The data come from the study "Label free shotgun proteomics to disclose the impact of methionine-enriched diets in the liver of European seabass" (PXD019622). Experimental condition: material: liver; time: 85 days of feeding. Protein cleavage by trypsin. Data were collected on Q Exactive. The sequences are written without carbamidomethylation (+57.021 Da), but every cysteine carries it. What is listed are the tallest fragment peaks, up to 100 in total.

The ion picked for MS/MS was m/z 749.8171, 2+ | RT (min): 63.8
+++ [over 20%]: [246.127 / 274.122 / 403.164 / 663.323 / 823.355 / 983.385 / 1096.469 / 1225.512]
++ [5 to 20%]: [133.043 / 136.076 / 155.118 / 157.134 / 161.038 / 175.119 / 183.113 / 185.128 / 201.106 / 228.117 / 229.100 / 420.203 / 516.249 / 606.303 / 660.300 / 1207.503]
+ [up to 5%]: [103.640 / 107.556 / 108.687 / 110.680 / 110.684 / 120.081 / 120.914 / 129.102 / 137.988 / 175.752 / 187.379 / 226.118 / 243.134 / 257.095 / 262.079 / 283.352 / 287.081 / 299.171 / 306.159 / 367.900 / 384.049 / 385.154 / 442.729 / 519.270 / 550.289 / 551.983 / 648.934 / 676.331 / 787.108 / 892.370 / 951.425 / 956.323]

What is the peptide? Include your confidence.
* CIELCCGSVGGMR | 0.99

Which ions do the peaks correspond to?
a1 = 133.04; y1 = 175.12; IE internal = 243.13; a2 = 246.13; b2 = 274.12; y2 = 306.16; b3-H2O = 385.15; b3 = 403.16; y4 = 420.20; b4 = 516.25; y5 = 519.27; y6 = 606.30; y7 = 663.32; y8 = 823.36; y9 = 983.39; y10 = 1096.47; y11-H2O = 1207.50; y11 = 1225.51

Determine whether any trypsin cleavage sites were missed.
Count: 0.